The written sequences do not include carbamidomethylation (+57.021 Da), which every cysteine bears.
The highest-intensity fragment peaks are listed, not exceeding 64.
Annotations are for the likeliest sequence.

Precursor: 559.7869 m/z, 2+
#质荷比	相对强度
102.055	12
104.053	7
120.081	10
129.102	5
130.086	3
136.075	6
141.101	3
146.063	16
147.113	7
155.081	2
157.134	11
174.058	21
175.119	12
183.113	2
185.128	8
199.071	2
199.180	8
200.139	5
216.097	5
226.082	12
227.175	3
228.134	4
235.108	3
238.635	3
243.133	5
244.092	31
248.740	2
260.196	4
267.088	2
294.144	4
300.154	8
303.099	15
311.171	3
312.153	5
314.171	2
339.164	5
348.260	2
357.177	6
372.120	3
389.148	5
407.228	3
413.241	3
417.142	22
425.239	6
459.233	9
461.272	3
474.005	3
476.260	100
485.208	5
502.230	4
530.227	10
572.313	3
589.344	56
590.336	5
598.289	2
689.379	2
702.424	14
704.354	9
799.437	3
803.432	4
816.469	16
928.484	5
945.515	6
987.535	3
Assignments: 175.12 is y1+ +R, 476.26 is y4+ +PGF, 238.64 is y4++, 589.34 is y5+ +I, 702.42 is y6+ +I, 816.47 is y7+ +N, 945.52 is y8+ +E, 174.06 is b1+ +(+42.01)-M, 303.10 is b2+ +E, 417.14 is b3+ +N, 530.23 is b4+ +I, 459.23 is y4-NH3+, 572.31 is y5-NH3+, 799.44 is y7-NH3+, 928.48 is y8-NH3+, 146.06 is a1+, 389.15 is a3+, 502.23 is a4+, 155.08 is int PG, 199.18 is int II-CO, 200.14 is int NI-CO, 216.10 is int EN-CO, 226.08 is int EN-H2O, 227.18 is int II, 228.13 is int NI, 244.09 is int EN, 339.16 is int ENI-H2O, 357.18 is int ENI, 102.06 is immonium E, 104.05 is immonium M, 120.08 is immonium F
Interpretation: (+42.01)-MENIIPGFR - very strong
Modified residues: acetylation on the N-terminus; Intensity explained: 76%; Source protein: Uncharacterized protein (AXG93_203s1140, A0A176VIS7); Taxon: Marchantia polymorpha

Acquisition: The sample was obtained from Marchantia polymorpha. Sample details: run type: fraction series; material: thallus with rhizoids; pooled conditions: Tak-1, Tak-2, Mpfer-1, Mpmri-1; extract: strong cation exchange fractionation; fraction: SCX fraction 7. Digested with trypsin. Mass spectrometer Q Exactive Plus, fragmentation HCD.